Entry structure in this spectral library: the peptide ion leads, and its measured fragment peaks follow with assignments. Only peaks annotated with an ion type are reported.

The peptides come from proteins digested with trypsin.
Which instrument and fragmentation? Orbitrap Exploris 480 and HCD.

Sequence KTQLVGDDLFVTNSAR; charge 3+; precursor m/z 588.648
120.081 100 imm(F)
175.119 10 y1
325.188 14 int. TQL-18
333.189 6 y3
343.198 20 int. TQL
430.205 6 y4-17
447.231 24 y4
531.255 6 y5-17
548.278 87 y5
570.361 6 b5
647.347 64 y6
794.416 34 y7
857.434 40 b8
889.484 5 y8-18
890.484 5 y8-18 isotope
970.519 44 b9
1117.587 17 b10
Certainty: confident

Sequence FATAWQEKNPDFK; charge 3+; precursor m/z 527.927
101.071 5 imm(Q)
102.055 18 imm(E)
120.081 100 imm(F)
129.102 23 y1-18
130.086 11 y1-17
147.113 20 y1
159.092 16 imm(W)
191.117 29 a2
219.112 15 b2
294.180 23 y2
506.261 7 y4
596.294 10 y9^2+
620.303 5 y5
631.808 6 y10^2+
682.335 15 y11^2+
717.854 9 y12^2+
877.438 7 y7
1005.500 6 y8
Certainty: confident

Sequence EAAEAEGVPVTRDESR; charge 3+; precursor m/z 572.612
102.055 38 a1
173.092 48 a2
175.119 26 y1
183.076 19 b2-18
201.087 85 b2
254.112 13 b3-18
258.108 5 int. AEG
262.151 23 y2
272.125 26 b3
383.152 17 b4-18
391.192 8 y3
401.164 6 b4
454.193 8 b5-18
480.247 42 y8^2+
529.782 10 y9^2+
558.293 62 y10^2+
613.810 7 y11-18^2+
614.310 9 y11-18^2+ isotope
622.814 56 y11^2+
658.332 100 y12^2+
713.847 15 y13-18^2+
722.852 46 y13^2+
758.372 44 y14^2+
942.464 12 y8-17
Certainty: confident

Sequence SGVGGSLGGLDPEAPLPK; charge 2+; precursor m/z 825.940
129.102 13 y1-18
147.113 14 y1
173.129 10 int. SL-28
201.123 8 int. SL
244.133 7 b3
244.165 45 y2
301.149 7 b4
427.198 14 b6-18
454.302 31 y4
525.343 18 y5
530.295 10 a7
540.277 19 b7-18
558.289 7 b7
597.301 7 b8-18
751.434 81 y7
816.939 12 parent-18^2+
866.459 34 y8
900.444 17 b11
979.543 12 y9
1036.577 36 y10
1093.585 100 y11
1206.679 26 y12
1350.715 8 y14
1407.742 21 y15
Certainty: confident